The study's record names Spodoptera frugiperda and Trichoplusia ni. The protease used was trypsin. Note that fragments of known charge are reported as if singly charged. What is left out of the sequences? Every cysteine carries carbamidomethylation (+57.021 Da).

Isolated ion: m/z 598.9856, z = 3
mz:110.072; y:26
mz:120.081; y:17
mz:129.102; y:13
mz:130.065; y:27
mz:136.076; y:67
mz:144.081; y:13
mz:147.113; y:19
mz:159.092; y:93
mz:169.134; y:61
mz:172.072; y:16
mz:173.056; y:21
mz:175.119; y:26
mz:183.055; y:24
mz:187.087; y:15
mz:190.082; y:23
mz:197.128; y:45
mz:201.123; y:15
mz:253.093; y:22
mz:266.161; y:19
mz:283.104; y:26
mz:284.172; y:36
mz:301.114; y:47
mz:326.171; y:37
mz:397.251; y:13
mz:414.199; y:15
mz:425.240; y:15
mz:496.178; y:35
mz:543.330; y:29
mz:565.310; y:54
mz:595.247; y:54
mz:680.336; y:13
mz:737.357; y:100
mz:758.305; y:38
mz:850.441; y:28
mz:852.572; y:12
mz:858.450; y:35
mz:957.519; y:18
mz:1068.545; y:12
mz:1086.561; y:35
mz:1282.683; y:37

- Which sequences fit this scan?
  NGEIVPVEVTCSLIHK
Confidence in the match: 99%

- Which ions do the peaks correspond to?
  immonium H 110.07, y1-H2O 129.10, y1 147.11, b2 172.07, y2-H2O 266.16, b3-H2O 283.10, y2 284.17, b3 301.11, int PVE 326.17, y3 397.25, b4 414.20, int VPVE 425.24, y7 858.45, y8 957.52, y9-H2O 1068.55, y9 1086.56, y11 1282.68

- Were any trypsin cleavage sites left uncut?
  None were missed.

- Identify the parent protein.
  UMP-CMP kinase (LOC113505327, A0A7E5WT56, Trichoplusia ni), residues 74 to 89.

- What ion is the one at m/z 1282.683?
  Peak m/z 1282.683 -> y11: the last 11 residues (PVEVTCSLIHK), charge 1+.

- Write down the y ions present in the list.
  y1, y2, y3, y7, y8, y9 and y11.